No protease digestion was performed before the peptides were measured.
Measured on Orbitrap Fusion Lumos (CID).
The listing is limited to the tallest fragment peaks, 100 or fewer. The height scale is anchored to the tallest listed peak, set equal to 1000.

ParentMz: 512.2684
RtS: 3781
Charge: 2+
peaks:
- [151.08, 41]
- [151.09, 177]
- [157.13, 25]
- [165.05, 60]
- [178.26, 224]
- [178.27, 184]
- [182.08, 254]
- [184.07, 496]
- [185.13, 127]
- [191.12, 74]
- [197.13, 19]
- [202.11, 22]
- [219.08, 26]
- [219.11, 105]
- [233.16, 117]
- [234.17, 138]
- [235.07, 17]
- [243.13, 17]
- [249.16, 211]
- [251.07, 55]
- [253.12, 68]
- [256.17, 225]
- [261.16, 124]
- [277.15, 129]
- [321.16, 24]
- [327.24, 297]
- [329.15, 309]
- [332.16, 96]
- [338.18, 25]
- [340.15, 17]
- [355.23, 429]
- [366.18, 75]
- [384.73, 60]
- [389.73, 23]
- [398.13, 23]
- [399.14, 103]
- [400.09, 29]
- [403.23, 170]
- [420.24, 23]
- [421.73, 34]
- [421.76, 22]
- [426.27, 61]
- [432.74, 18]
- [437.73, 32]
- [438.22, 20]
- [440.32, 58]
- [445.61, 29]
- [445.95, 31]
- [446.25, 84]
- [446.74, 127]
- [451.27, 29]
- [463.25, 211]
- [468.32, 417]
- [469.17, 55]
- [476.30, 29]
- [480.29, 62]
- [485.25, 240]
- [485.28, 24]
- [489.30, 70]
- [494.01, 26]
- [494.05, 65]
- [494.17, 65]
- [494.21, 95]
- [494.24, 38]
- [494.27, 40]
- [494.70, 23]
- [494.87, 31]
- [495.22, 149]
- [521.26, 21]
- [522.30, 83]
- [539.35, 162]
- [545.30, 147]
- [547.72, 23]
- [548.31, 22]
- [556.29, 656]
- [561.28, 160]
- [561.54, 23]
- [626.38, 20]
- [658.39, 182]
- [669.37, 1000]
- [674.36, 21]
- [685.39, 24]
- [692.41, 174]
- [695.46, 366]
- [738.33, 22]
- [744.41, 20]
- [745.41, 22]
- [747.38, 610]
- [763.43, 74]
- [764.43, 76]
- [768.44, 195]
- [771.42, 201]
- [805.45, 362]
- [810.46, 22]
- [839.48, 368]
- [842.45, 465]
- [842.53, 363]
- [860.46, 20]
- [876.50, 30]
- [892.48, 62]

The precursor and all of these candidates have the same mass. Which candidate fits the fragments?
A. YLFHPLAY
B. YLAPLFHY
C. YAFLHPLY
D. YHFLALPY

Select A (YLFHPLAY).

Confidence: 95%
Ion assignments: 182.08: y1 +Y, 253.12: y2 +A, 463.25: y4 +PL, 747.38: y6 +FH, 860.46: y7 +L, 277.15: b2 +YL, 561.28: b4 +FH, 771.42: b6 +PL, 842.45: b7 +A, 421.73: b7^2, 249.16: a2
Looks chimeric with: IAAVIARFY (2+, m/z 512.30): 185.13: b2, 256.17: b3, 329.15: y2, 355.23: b4, 468.32: b5, 485.25: y3, 539.35: b6, 556.29: y4, 669.37: y5, 695.46: b7, 768.44: y6, 839.48: y7, 842.53: b8